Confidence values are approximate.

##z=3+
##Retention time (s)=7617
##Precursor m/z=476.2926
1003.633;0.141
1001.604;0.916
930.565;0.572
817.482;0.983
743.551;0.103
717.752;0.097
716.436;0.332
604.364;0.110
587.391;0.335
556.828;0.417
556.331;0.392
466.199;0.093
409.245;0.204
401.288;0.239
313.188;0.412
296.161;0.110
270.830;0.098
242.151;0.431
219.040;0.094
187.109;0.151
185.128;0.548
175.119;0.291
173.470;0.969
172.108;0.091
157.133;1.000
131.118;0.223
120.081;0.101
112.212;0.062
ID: LALQALTEK[Carboxymethyl]LLR
Conf.: 75%
Close rivals: something else, probability 25%
Peak labels:
a2	157.133
y6	817.482
y8	1001.604
y7	930.565
b2	185.128
LQ internal	242.151
y9-NH3++	556.828
ALQ internal	313.188
y9-H2O++	556.331
y4	587.391
y5	716.436
y1	175.119
y3	401.288
y6++	409.245

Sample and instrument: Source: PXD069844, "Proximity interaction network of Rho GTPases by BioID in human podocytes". Sample: Homo sapiens. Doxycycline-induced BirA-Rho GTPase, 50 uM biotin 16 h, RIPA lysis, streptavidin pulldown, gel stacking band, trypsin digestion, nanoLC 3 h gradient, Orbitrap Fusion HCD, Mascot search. Digestion enzyme: trypsin. Which instrument? Orbitrap Fusion.